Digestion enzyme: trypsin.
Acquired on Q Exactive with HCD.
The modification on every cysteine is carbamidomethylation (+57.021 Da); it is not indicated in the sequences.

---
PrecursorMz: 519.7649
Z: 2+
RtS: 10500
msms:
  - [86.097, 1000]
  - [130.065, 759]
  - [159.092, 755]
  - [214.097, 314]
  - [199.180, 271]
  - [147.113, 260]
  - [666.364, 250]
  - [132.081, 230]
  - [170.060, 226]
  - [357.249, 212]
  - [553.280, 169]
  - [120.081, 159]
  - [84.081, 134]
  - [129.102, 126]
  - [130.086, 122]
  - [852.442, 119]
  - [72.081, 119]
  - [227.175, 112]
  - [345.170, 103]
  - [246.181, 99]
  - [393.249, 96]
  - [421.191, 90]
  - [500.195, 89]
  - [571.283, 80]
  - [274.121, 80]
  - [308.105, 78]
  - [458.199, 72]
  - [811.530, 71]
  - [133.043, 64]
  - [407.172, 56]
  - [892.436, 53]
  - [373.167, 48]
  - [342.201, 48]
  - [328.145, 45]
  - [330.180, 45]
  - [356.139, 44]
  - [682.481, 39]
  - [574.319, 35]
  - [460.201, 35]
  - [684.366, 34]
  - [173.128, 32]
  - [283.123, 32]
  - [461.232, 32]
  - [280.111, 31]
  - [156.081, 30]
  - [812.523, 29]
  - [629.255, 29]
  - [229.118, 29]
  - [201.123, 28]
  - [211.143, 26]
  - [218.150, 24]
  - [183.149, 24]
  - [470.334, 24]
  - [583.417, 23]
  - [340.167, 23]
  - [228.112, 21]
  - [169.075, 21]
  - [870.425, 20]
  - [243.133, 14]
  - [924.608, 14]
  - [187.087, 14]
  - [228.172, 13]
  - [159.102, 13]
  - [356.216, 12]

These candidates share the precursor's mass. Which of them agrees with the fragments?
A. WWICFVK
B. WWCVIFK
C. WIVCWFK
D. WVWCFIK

A; WWICFVK. Matches among the b and y ions: 7 for A, 4 for B, 2 for C and 2 for D.

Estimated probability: 0.99
Interpreted peaks: 72.081 is immonium V, 84.081 is immonium K-17, 86.097 is immonium L/I, 120.081 is immonium F, 129.102 is y(1)-18, 130.086 is y(1)-17, 133.043 is immonium C(cam), 147.113 is y(1), 159.092 is immonium W, 228.172 is y(2)-18, 246.181 is y(2), 274.121 is int IC, 280.111 is int CF-28, 308.105 is int CF, 345.170 is a(2), 373.167 is b(2), 393.249 is y(3), 407.172 is int CFV, 421.191 is int ICF, 460.201 is int WIC, 553.280 is y(4), 666.364 is y(5), 852.442 is y(6)